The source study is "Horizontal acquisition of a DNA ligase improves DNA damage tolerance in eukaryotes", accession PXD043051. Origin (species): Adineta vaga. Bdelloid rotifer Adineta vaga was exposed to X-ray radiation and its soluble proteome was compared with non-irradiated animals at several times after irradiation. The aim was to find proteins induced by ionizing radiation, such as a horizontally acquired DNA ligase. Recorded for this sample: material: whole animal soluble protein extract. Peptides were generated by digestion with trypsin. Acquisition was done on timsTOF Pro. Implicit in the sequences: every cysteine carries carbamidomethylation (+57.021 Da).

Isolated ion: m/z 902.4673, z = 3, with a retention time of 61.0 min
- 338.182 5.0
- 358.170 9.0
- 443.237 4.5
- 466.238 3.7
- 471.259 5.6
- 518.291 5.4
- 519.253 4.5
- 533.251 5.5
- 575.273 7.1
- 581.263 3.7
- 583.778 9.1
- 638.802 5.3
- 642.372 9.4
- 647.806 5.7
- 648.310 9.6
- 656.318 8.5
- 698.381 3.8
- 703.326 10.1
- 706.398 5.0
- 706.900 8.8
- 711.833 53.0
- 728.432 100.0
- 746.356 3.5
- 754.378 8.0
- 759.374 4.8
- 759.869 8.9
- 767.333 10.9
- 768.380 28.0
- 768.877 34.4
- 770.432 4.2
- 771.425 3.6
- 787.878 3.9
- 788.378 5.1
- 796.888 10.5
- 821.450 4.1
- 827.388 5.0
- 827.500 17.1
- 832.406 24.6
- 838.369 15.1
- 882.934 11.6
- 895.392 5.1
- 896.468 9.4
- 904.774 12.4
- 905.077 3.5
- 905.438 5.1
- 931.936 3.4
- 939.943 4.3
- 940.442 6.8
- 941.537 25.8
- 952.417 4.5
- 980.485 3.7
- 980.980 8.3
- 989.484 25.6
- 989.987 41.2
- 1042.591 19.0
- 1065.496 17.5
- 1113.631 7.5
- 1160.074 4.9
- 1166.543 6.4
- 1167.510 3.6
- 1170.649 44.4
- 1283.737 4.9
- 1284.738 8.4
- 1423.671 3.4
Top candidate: THVQDGEAGGITQQIGATNVPLETIR 99%
Mass error: +0.8 ppm
Matched intensity: 85%
Bond coverage: 18 of 25
Stretches of unproven order: T1-V3, G6-E7, P21-L22, E23-R26
Annotated peaks:
- 338.182 5.0 b3
- 358.170 9.0 TQQ internal
- 443.237 4.5 n/a
- 466.238 3.7 b4
- 471.259 5.6 ITQQ internal
- 518.291 5.4 y4
- 519.253 4.5 n/a
- 533.251 5.5 b11++
- 575.273 7.1 n/a
- 581.263 3.7 b5
- 583.778 9.1 b12++
- 638.802 5.3 b13-H2O++
- 642.372 9.4 y12++
- 647.806 5.7 b13++
- 648.310 9.6 n/a
- 656.318 8.5 n/a
- 698.381 3.8 n/a
- 703.326 10.1 b14-NH3++
- 706.398 5.0 y13++
- 706.900 8.8 n/a
- 711.833 53.0 b14++
- 728.432 100.0 y6
- 746.356 3.5 n/a
- 754.378 8.0 n/a
- 759.374 4.8 b15-H2O++
- 759.869 8.9 b15-NH3++
- 767.333 10.9 b7
- 768.380 28.0 b15++
- 768.877 34.4 b15++ iso1
- 770.432 4.2 y14++
- 771.425 3.6 n/a
- 787.878 3.9 b16-H2O++
- 788.378 5.1 b16-NH3++
- 796.888 10.5 b16++
- 821.450 4.1 n/a
- 827.388 5.0 n/a
- 827.500 17.1 y7
- 832.406 24.6 b17++
- 838.369 15.1 b8
- 882.934 11.6 b18++
- 895.392 5.1 b9
- 896.468 9.4 parent-H2O+++
- 904.774 12.4 n/a
- 905.077 3.5 n/a
- 905.438 5.1 n/a
- 931.936 3.4 n/a
- 939.943 4.3 b19++
- 940.442 6.8 b19++ iso1
- 941.537 25.8 y8
- 952.417 4.5 b10
- 980.485 3.7 b20-H2O++
- 980.980 8.3 b20-NH3++
- 989.484 25.6 b20++
- 989.987 41.2 b20++ iso1
- 1042.591 19.0 y9
- 1065.496 17.5 b11
- 1113.631 7.5 y10
- 1160.074 4.9 n/a
- 1166.543 6.4 b12
- 1167.510 3.6 n/a
- 1170.649 44.4 y11
- 1283.737 4.9 y12
- 1284.738 8.4 n/a
- 1423.671 3.4 n/a